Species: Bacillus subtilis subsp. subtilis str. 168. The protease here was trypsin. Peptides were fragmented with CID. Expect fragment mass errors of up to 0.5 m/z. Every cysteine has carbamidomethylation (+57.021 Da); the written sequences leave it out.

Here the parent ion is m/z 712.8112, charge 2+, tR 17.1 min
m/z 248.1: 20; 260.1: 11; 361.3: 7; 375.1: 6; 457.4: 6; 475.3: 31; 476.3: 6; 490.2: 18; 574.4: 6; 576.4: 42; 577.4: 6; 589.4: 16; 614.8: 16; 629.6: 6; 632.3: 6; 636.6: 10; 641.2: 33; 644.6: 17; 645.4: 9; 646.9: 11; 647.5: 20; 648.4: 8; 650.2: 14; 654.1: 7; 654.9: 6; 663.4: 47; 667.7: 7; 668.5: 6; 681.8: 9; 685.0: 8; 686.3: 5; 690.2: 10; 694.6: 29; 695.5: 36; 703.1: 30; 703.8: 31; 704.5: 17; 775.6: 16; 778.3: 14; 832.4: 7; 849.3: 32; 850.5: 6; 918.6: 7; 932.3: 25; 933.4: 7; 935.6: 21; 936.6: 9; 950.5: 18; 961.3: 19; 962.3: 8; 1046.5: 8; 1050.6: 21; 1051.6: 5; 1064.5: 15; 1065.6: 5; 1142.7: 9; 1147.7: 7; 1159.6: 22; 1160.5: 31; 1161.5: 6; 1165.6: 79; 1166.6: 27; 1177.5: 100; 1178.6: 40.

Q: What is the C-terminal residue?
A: That is threonine (T).

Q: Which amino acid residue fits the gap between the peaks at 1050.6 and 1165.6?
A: The two peaks differ by 115.0; this matches aspartate (D), residue mass 115.0.

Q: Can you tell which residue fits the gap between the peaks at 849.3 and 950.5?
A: The two peaks differ by 101.2; this matches threonine (T), residue mass 101.0.

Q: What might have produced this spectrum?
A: VCDDCQATNIKT, probability 99%

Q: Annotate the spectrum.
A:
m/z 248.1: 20 y2; 260.1: 11 b2; 361.3: 7 y3; 375.1: 6 b3; 457.4: 6 y4-18; 475.3: 31 y4; 476.3: 6 y4 isotope; 490.2: 18 b4; 574.4: 6 y10-18^2+; 576.4: 42 y5; 577.4: 6 y5 isotope; 589.4: 16 unknown; 614.8: 16 unknown; 629.6: 6 unknown; 632.3: 6 b5-18; 636.6: 10 unknown; 641.2: 33 unknown; 644.6: 17 unknown; 645.4: 9 unknown; 646.9: 11 unknown; 647.5: 20 y6; 648.4: 8 y6 isotope; 650.2: 14 b5; 654.1: 7 unknown; 654.9: 6 unknown; 663.4: 47 y11^2+; 667.7: 7 unknown; 668.5: 6 unknown; 681.8: 9 unknown; 685.0: 8 unknown; 686.3: 5 unknown; 690.2: 10 unknown; 694.6: 29 unknown; 695.5: 36 unknown; 703.1: 30 unknown; 703.8: 31 prec-18^2+; 704.5: 17 unknown; 775.6: 16 y7; 778.3: 14 b6; 832.4: 7 b7-17; 849.3: 32 b7; 850.5: 6 b7 isotope; 918.6: 7 y8-17; 932.3: 25 b8-18; 933.4: 7 unknown; 935.6: 21 y8; 936.6: 9 y8 isotope; 950.5: 18 b8; 961.3: 19 unknown; 962.3: 8 unknown; 1046.5: 8 b9-18; 1050.6: 21 y9; 1051.6: 5 y9 isotope; 1064.5: 15 b9; 1065.6: 5 b9 isotope; 1142.7: 9 unknown; 1147.7: 7 y10-18; 1159.6: 22 b10-18; 1160.5: 31 b10-17; 1161.5: 6 b10-17 isotope; 1165.6: 79 y10; 1166.6: 27 y10 isotope; 1177.5: 100 b10; 1178.6: 40 b10 isotope.

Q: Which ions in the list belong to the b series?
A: b2, b3, b4, b5, b6, b7, b8, b9 and b10.

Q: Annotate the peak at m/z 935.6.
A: Peak at m/z 935.6, assigned y8: the last 8 residues (CQATNIKT), charge 1+.

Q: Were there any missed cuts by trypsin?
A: Missed cleavages: 1; C-terminal to K11.